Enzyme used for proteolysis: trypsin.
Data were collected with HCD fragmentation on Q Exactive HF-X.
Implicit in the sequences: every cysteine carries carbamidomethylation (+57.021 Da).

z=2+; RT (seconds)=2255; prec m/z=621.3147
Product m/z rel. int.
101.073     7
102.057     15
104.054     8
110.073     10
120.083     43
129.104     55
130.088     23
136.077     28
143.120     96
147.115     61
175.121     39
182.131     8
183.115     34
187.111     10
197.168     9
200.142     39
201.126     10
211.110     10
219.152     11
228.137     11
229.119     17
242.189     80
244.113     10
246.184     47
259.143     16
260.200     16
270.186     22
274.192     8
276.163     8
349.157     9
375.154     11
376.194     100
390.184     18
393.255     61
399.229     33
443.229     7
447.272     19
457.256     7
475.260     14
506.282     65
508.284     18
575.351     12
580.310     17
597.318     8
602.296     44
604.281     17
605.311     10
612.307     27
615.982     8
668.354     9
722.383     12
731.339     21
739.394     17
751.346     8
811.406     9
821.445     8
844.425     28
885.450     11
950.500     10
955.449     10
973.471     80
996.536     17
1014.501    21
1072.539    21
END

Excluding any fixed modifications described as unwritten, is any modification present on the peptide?
Yes, this peptide carries oxidation on M5.

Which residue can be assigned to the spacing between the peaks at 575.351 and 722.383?
gap=147.032; residue=methionine (M) with oxidation; residue mass=147.035

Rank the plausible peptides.
#1 QVEYM(+15.99)DTVIK | 0.99

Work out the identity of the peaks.
mz,ion
101.073,a1
102.057,Imm-E
104.054,Imm-M
129.104,y1-H2O
130.088,y1-NH3
136.077,Imm-Y
147.115,y1
200.142,a2
211.110,b2-NH3
228.137,b2
242.189,y2-H2O
260.200,y2
443.229,y7^2
575.351,y5
612.307,precursor-H2O^2
722.383,y6
821.445,y7-CH4SO
885.450,y7
950.500,y8-CH4SO
1014.501,y8
Looks chimeric with: QPDVTNNVSAVAAHGEVR [z=3] - y1 175.121, y2 274.192, y5 597.318, y6 668.354, y7 739.394, y10 996.536